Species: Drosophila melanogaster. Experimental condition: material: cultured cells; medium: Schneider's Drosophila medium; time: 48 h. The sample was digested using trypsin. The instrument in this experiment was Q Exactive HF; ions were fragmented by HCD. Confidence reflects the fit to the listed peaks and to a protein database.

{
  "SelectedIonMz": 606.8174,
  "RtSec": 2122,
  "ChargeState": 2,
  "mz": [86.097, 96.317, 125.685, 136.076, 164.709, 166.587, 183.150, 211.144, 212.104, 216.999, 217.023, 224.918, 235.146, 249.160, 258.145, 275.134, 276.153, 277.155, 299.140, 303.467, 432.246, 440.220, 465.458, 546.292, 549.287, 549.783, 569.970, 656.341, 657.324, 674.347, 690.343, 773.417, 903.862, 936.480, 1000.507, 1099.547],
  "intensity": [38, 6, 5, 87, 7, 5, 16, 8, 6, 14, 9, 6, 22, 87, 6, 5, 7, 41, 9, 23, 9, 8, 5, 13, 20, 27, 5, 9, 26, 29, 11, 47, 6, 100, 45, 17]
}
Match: LYYVQNGVEK (99%)
Mods: none
Formula: C56H85N13O17
Calculated monoisotopic mass: 1211.6186 Da
Mass error: +1.3 ppm
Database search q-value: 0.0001
Measured neutral mass: 1211.620 Da
Matched peaks: 86.097 -> imm L/I; 136.076 -> imm Y; 249.160 -> a2; 258.145 -> y2-H2O; 276.153 -> y2; 277.155 -> b2; 432.246 -> y4; 440.220 -> b3; 546.292 -> y5; 656.341 -> y6-H2O; 657.324 -> y6-NH3; 674.347 -> y6; 773.417 -> y7; 936.480 -> y8; 1099.547 -> y9